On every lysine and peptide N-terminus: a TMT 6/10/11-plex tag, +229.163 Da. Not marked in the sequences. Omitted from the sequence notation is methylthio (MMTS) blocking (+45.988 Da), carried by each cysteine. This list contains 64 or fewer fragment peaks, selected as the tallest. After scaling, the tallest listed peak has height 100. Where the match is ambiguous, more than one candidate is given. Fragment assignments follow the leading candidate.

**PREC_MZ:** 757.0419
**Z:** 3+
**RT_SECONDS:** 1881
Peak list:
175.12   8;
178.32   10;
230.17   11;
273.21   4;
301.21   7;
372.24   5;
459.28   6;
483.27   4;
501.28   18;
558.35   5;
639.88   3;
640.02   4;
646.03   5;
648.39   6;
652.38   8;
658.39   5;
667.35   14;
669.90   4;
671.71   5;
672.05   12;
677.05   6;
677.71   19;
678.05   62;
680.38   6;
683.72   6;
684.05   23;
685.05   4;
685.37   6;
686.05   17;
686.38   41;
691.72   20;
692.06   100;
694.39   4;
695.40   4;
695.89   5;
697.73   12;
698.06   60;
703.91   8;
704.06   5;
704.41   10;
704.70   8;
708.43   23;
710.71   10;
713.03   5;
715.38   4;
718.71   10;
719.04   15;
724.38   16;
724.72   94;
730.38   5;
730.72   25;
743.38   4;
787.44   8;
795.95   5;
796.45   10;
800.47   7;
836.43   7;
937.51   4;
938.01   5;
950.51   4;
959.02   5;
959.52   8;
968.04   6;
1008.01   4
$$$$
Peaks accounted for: 175.12: y1 +R; 501.28: y5; 301.21: b1 +A; 372.24: b2 +A; 459.28: b3 +S; 558.35: b4 +V; 800.47: b6 +EL; 483.27: y5-H2O; 667.35: y7-H3PO4; 703.91: b11-H3PO4^2; 273.21: a1; 724.38: precursor-H3PO4^3; 230.17: tag ion; 704.41: b11-H3PO4^2 M+1
Top hit: AASVELPQRRS[Phospho]PS[Phospho]PGATR
Estimated confidence: 85%
Competing matches: other [15%]
Mods: phosphorylation on S11 and phosphorylation on S13
Precursor error: +2.6 ppm
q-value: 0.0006
Taxon: Mus musculus

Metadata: The sample derives from Mus musculus. Recorded for this sample: strain: C57BL/6J; material: quadriceps muscle; extract: TiO2 phosphopeptide enrichment (acetyl-lysine flow-through); sex: male; mixed groups: young, aged, aged + Corylin, pooled reference. Digestion protease: trypsin. MS used: Orbitrap Fusion Lumos.